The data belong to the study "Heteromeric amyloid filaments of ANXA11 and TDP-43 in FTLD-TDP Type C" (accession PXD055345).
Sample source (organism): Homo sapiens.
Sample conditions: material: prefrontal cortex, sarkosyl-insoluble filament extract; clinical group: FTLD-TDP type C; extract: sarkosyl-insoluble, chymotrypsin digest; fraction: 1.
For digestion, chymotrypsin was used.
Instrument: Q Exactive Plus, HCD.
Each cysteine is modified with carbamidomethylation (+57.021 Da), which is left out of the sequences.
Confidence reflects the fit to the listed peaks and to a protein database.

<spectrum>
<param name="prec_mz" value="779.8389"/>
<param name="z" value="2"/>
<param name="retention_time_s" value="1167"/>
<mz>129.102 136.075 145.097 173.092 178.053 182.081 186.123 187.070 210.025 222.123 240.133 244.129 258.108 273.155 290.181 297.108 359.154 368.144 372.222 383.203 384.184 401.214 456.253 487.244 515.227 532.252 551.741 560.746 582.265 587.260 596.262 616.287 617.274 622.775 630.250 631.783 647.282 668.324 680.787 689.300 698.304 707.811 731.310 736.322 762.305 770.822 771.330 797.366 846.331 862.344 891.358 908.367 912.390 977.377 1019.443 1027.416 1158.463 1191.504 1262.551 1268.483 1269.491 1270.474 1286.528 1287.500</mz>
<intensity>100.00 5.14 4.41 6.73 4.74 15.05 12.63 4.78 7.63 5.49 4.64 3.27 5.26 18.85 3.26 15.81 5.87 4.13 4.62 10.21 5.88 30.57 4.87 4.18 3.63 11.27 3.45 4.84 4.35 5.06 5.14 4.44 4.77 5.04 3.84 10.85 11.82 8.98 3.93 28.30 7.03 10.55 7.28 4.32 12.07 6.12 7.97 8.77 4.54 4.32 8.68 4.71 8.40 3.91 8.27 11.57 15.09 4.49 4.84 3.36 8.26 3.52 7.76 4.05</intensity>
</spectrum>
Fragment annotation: 182.08 y1 +Y | 297.11 y2 +D | 368.14 y3 +A | 668.32 y6 +KTA | 797.37 y7 +E | 912.39 y8 +D | 1027.42 y9 +N(deam) | 1158.46 y10 +M | 1286.53 y11 +Q | 707.81 y12 2+ +K | 736.32 y13 2+ +G | 273.16 b3 +SGK | 401.21 b4 +Q | 532.25 b5 +M | 647.28 b6 +N(deam) | 762.31 b7 +D | 891.36 b8 +E | 1019.44 b9 +K | 560.75 b10 2+ +T | 596.26 b11 2+ +A | 1262.55 b12 +A | 631.78 b12 2+ | 689.30 b13 2+ +D | 1269.49 y11-NH3 | 383.20 b4-H2O | 384.18 b4-NH3 | 515.23 b5-NH3 | 630.25 b6-NH3 | 551.74 b10-H2O 2+ | 587.26 b11-H2O 2+ | 622.78 b12-H2O 2+ | 680.79 b13-NH3 2+ | 770.82 precursor-H2O 2+ | 771.33 precursor-NH3 2+ | 145.10 internal TA-CO | 173.09 internal TA | 186.12 internal GK | 187.07 internal AD | 244.13 internal TAA | 258.11 internal AAD | 359.15 internal TAAD | 372.22 internal KTAA | 136.08 imm. Y
Proposed peptides:
1. SGKQMN(deam)DEKTAADY (0.99)
PTMs: deamidation on N6
Error: +1.0 ppm
Cleavages seen: 13 of 13
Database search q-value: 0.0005
Organism: Homo sapiens